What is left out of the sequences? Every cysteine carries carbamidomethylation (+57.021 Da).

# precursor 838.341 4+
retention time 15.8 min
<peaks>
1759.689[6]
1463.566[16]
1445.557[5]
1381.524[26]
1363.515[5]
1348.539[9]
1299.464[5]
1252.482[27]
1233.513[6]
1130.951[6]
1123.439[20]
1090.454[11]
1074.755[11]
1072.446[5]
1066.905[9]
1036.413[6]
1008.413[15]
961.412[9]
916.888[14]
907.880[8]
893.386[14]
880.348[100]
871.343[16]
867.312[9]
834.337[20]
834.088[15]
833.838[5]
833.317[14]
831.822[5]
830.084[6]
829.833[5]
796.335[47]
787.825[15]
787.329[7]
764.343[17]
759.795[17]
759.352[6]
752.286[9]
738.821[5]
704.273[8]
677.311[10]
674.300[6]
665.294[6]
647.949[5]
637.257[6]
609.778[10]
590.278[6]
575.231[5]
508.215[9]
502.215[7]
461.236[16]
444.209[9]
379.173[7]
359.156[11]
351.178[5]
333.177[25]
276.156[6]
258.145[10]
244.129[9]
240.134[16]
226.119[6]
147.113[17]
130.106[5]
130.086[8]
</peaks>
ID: KDDSEEEKEKEEDPGSHEEDDESSEQGEK
Certainty: very strong, 99%
Modified residues: none; Calculated mass: 3349.3350 Da; Intensity explained: 87%; Backbone bonds with an ion: 26 of 28; Source protein: Sarcoplasmic reticulum histidine-rich calcium-binding protein (HRC, P23327); Taxon: Homo sapiens; Stretches of unproven order: S4-E5, G15-S16
Matched peaks:
* 880.35 = y16++
* 796.34 = b13++
* 1252.48 = y11
* 1381.52 = y12
* 333.18 = y3
* 1123.44 = y10
* 834.34 = p-NH3++++ 13C
* 759.80 = y13++
* 147.11 = y1
* 764.34 = y7
* 871.34 = y16-H2O++
* 461.24 = y4
* 834.09 = p-NH3++++
* 787.83 = b13-NH3++
* 1008.41 = y9
* 833.32 = b7
* 916.89 = b16++
* 893.39 = y8
* 1074.76 = y28+++
* 1090.45 = b9
* 359.16 = b3
* 609.78 = b10++
* 677.31 = y6
* 258.15 = y2-H2O
* 1066.91 = y19++
* 961.41 = b8
* 444.21 = y4-NH3
* 508.22 = int(PGSHE)
* 244.13 = b2
* 130.09 = y1-NH3
* 704.27 = b6
* 907.88 = b16-H2O++
* 787.33 = b13-H2O++
* 502.22 = int(KEED)
* 379.17 = int(PGSH)
* 226.12 = b2-H2O
* 1130.95 = y20++
* 276.16 = y2
* 674.30 = b11++
* 1036.41 = y27+++
* 590.28 = y5
* 1759.69 = y16
* 637.26 = int(PGSHEE)
* 665.29 = b11-H2O++
* 1072.45 = b9-H2O
* 1363.52 = y12-H2O
* 575.23 = b5
* 831.82 = y15++
* 1445.56 = b25++
* 738.82 = b12++
* 833.84 = p-H2O++++

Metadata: organism=Homo sapiens. Conditions of this sample: clinical group: histologically normal; time: fetal; material: heart; extract: SDS-PAGE gel protein fractionation; method: gel fractionation, LTQ Orbitrap Velos; fraction: 10. The protein sample was treated with trypsin for digestion. Fragmentation was carried out by HCD.